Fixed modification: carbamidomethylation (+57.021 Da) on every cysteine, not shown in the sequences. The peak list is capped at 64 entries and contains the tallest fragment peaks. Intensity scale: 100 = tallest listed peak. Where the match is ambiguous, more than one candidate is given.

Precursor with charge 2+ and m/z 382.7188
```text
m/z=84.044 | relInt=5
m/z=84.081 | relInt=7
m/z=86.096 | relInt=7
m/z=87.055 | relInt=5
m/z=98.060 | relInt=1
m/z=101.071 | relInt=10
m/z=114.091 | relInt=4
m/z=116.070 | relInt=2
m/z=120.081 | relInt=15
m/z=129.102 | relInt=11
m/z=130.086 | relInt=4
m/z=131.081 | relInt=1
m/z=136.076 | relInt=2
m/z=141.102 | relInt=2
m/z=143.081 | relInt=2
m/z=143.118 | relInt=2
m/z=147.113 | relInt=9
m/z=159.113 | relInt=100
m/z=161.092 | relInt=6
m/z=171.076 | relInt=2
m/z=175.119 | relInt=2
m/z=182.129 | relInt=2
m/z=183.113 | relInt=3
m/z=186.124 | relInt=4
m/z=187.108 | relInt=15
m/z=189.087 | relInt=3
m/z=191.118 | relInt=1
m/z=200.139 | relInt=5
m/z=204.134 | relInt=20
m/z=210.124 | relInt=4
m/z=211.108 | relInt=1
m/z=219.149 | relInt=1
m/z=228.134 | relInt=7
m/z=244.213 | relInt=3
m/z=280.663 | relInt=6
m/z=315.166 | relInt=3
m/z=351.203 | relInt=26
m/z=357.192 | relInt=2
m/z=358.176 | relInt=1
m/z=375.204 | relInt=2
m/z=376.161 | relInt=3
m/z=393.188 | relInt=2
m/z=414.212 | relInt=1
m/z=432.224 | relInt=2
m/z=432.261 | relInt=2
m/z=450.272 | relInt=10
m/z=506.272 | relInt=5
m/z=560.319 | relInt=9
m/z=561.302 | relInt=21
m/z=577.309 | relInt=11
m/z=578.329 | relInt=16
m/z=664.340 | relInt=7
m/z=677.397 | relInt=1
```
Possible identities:
1. SVQVFGK | almost certain, 99%
Modified residues: none | Chemical formula: C35H57N9O10 | Mass error: +0.3 ppm | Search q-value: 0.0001 | Observed mass: 763.423 Da | Order not shown by the fragments: none
Peak assignments:
```text
m/z=84.044 | relInt=5 | label=Q-NH3 immonium
m/z=84.081 | relInt=7 | label=K-NH3 immonium
m/z=86.096 | relInt=7 | label=?
m/z=87.055 | relInt=5 | label=?
m/z=98.060 | relInt=1 | label=?
m/z=101.071 | relInt=10 | label=Q immonium
m/z=114.091 | relInt=4 | label=?
m/z=116.070 | relInt=2 | label=?
m/z=120.081 | relInt=15 | label=F immonium
m/z=129.102 | relInt=11 | label=y1-H2O
m/z=130.086 | relInt=4 | label=y1-NH3
m/z=131.081 | relInt=1 | label=?
m/z=136.076 | relInt=2 | label=?
m/z=141.102 | relInt=2 | label=?
m/z=143.081 | relInt=2 | label=?
m/z=143.118 | relInt=2 | label=?
m/z=147.113 | relInt=9 | label=y1
m/z=159.113 | relInt=100 | label=a2
m/z=161.092 | relInt=6 | label=?
m/z=171.076 | relInt=2 | label=?
m/z=175.119 | relInt=2 | label=?
m/z=182.129 | relInt=2 | label=?
m/z=183.113 | relInt=3 | label=?
m/z=186.124 | relInt=4 | label=y2-H2O
m/z=187.108 | relInt=15 | label=b2
m/z=189.087 | relInt=3 | label=?
m/z=191.118 | relInt=1 | label=?
m/z=200.139 | relInt=5 | label=internal VQ-CO
m/z=204.134 | relInt=20 | label=y2
m/z=210.124 | relInt=4 | label=?
m/z=211.108 | relInt=1 | label=?
m/z=219.149 | relInt=1 | label=?
m/z=228.134 | relInt=7 | label=internal VQ
m/z=244.213 | relInt=3 | label=?
m/z=280.663 | relInt=6 | label=?
m/z=315.166 | relInt=3 | label=b3
m/z=351.203 | relInt=26 | label=y3
m/z=357.192 | relInt=2 | label=?
m/z=358.176 | relInt=1 | label=?
m/z=375.204 | relInt=2 | label=internal QVF
m/z=376.161 | relInt=3 | label=?
m/z=393.188 | relInt=2 | label=?
m/z=414.212 | relInt=1 | label=?
m/z=432.224 | relInt=2 | label=internal QVFG
m/z=432.261 | relInt=2 | label=y4-H2O
m/z=450.272 | relInt=10 | label=y4
m/z=506.272 | relInt=5 | label=?
m/z=560.319 | relInt=9 | label=?
m/z=561.302 | relInt=21 | label=b5
m/z=577.309 | relInt=11 | label=?
m/z=578.329 | relInt=16 | label=y5
m/z=664.340 | relInt=7 | label=?
m/z=677.397 | relInt=1 | label=y6
```

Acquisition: Organism: Entamoeba histolytica HM-1:IMSS. The sample: strain: HM-1:IMSS; material: trophozoites; genotype: HA-EhRacM overexpression; treatment: DSP crosslinking; medium: BIS medium; extract: anti-HA co-immunoprecipitation eluate. Digestion protease: trypsin. The instrument was Orbitrap Fusion Lumos.